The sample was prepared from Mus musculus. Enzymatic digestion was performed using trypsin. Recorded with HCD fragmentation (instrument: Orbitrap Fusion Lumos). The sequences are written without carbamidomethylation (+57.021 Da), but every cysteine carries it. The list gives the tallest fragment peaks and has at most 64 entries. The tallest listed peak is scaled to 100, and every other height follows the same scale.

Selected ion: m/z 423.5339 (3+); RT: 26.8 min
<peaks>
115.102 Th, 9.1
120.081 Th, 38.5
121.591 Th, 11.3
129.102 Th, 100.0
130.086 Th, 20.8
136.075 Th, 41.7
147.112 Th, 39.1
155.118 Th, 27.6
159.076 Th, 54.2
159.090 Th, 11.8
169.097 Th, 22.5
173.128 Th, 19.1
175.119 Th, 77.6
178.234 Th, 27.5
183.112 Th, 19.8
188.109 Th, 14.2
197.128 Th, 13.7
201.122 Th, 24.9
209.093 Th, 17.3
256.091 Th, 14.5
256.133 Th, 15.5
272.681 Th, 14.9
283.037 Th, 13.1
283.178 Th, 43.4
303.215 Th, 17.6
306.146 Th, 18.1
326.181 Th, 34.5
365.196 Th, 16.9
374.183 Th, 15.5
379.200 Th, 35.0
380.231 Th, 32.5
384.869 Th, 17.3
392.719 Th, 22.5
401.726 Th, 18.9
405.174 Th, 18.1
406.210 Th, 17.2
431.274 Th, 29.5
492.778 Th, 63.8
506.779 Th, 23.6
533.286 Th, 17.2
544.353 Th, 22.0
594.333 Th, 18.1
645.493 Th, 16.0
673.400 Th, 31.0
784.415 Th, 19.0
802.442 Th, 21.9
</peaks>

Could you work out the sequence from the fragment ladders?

With m/z 423.5339 and charge 3+, the precursor has a neutral mass of 1267.580 Da.

In the y series, reading runs from the C-terminus and begins at water plus a proton (19.018):
y1 175.119: +156.101 = R
y2 303.215: +128.096 = K
y3 431.274: +128.059 = Q
y4 544.353: +113.079 = L/I
y5 673.400: +129.047 = E
y6 802.442: +129.042 = E
Step from the final y ion to the whole peptide (MH+): 466.15 = a gap, not read here

The steps fix (466.15 Da)EELQKR, where a mass stands for residues that they leave open. L is written for L/I.

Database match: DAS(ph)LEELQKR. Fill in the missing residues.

- DAS(ph)L: calculated 466.146, observed 466.15
The peptide's calculated mass is 1267.581 Da.

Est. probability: 99%
Peak labels: y1 (175.119), y8-H3PO4++ (492.778), a2 (159.076), y5 (673.400), y3 (431.274), y6-H2O++ (392.719), y4 (544.353), y6 (802.442), y6++ (401.726), y2 (303.215), y4++ (272.681), b3-H3PO4 (256.091)